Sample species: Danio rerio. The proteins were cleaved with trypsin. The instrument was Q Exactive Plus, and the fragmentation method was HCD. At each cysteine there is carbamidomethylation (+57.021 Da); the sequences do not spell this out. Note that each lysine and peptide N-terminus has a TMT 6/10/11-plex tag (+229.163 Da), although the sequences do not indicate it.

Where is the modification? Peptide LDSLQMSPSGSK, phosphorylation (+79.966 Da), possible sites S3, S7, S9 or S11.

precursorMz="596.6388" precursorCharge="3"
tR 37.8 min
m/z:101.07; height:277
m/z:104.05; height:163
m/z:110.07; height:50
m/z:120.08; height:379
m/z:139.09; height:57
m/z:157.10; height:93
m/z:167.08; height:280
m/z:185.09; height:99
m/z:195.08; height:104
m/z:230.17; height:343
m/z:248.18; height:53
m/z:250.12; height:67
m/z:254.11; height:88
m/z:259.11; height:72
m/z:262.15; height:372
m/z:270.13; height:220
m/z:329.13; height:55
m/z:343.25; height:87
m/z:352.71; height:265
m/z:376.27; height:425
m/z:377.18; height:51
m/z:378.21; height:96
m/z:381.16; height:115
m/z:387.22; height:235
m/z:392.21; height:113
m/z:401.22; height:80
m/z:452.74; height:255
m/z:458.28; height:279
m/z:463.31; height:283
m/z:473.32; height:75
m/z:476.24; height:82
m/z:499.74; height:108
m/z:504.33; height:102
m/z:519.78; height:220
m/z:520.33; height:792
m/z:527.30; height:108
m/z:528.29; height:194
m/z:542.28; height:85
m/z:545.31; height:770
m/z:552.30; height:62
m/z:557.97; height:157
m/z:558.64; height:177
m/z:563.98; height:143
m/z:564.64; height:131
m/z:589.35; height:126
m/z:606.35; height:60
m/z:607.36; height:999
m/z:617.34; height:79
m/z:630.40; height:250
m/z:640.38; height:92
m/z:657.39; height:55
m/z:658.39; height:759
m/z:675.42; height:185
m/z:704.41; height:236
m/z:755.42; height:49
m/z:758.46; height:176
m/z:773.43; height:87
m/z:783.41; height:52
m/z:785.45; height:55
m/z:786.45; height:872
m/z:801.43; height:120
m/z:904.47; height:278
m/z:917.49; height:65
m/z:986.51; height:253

Site assignment: S7 (LDSLQMS(+79.97)PSGSK). The assignment to S7 agrees with y5++ at 352.71, y4 at 607.36 and y5 at 704.41, while the assignment to S9 does not. Take b3 at 545.31, b4 at 658.39 and b5 at 786.45: this evidence fits S7 and not S3. For y2 at 463.31, y3 at 520.33 and y4 at 607.36, S7 gives a match and placement on S11 gives none.

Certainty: firm, 99%
Peak annotations: {"101.07": "imm. Q", "104.05": "imm. M", "157.10": "int. PS-CO", "167.08": "int. PS-H2O", "185.09": "int. PS", "230.17": "whole tag", "343.25": "b1", "352.71": "y5++", "376.27": "y1", "387.22": "y6-H3PO4++", "452.74": "y7-H3PO4++", "458.28": "b2", "463.31": "y2", "520.33": "y3", "527.30": "b3-H2O", "545.31": "b3", "563.98": "p-H3PO4+++", "589.35": "y4-H2O", "607.36": "y4", "630.40": "a4", "640.38": "b4-H2O", "658.39": "b4", "704.41": "y5", "758.46": "a5", "773.43": "y6-H3PO4", "786.45": "b5", "904.47": "y7-H3PO4", "917.49": "b6", "986.51": "b7-H3PO4"}